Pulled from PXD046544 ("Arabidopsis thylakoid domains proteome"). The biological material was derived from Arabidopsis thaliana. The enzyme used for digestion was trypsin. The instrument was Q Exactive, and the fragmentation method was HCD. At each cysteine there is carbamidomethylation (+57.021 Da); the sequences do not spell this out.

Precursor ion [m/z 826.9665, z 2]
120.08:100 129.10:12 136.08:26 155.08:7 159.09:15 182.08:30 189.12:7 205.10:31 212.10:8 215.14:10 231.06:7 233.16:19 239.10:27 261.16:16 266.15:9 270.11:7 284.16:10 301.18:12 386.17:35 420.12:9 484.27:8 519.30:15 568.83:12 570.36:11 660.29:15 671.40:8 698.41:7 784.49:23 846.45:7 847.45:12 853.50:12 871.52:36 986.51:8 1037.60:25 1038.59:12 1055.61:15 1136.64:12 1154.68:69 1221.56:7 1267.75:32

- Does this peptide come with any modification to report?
  No modification to report.

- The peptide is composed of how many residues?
  It has 15 residues.

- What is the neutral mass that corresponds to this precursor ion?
  The calculation (m/z − 1.00728) × 2 returns 1651.918 Da.

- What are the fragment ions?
  - y1, 182.08
- y2, 239.10
- y3, 386.17
- b5, 570.36
- b7, 784.49
- b8, 871.52
- b10, 1055.61
- b11, 1154.68
- b12, 1267.75
- b8-H2O, 853.50
- b10-H2O, 1037.60
- b10-NH3, 1038.59
- b10-H2O++, 519.30
- b11-H2O++, 568.83
- internal FG, 205.10
- internal IT, 215.14
- internal IF-CO, 233.16
- internal IF, 261.16
- internal PSV-H2O, 266.15
- internal PSV, 284.16
- Imm-F, 120.08
- Imm-Y, 136.08

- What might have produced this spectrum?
    KITNLTLSPSVIFGY, probability 99%

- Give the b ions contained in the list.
  b5, b7, b8, b10, b11 and b12.

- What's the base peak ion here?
  m/z 120.08 is assigned as Imm-F, that is, the immonium ion of phenylalanine.

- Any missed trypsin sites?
  1 missed, following K1.

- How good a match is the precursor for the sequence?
  The deviation from the calculated m/z of 826.9665 is 0.0 ppm.